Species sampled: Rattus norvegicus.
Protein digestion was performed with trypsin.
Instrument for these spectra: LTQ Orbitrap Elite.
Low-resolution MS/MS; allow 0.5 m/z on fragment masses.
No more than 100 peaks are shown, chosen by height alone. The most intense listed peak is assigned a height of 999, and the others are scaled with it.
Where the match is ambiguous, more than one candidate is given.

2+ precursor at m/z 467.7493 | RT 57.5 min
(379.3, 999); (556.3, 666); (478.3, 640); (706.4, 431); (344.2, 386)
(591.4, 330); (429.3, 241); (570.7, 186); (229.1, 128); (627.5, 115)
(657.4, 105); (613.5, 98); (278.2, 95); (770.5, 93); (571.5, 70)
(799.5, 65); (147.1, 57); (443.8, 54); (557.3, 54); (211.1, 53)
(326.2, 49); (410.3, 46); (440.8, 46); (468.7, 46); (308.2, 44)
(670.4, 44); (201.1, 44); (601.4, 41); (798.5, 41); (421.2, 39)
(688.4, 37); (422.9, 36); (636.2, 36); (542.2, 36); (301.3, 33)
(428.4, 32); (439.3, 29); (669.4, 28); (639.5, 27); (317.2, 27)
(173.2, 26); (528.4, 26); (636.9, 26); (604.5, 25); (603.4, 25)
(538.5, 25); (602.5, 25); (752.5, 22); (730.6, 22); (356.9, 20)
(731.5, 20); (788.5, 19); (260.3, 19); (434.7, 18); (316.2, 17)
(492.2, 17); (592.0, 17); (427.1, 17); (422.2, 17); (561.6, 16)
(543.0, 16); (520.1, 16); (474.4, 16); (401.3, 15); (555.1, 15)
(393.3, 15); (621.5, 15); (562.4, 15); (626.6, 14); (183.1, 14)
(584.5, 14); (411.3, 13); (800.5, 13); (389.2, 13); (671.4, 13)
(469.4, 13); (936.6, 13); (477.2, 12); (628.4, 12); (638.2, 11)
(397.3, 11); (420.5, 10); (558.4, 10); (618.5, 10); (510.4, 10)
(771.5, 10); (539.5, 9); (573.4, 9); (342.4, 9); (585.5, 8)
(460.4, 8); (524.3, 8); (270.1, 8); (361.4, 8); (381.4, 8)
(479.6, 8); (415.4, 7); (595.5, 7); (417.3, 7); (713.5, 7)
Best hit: [+27.9949]-SLDLVTMK, favoured or S[+27.9949]LDLVTMK, outside chance
The site of the modification is ambiguous.
Matched peaks (first sequence):
- 147.1: y1
- 201.1: a2
- 211.1: b2-H2O
- 229.1: b2
- 278.2: y2
- 326.2: b3-H2O
- 344.2: b3
- 379.3: y3
- 410.3: y7++
- 429.3: a4
- 439.3: b4-H2O
- 478.3: y4
- 528.4: a5
- 538.5: b5-H2O
- 539.5: b5-H2O iso1
- 556.3: b5
- 557.3: b5 iso1
- 591.4: y5
- 639.5: b6-H2O
- 657.4: b6
- 688.4: y6-H2O
- 706.4: y6
- 770.5: b7-H2O
- 771.5: b7-H2O iso1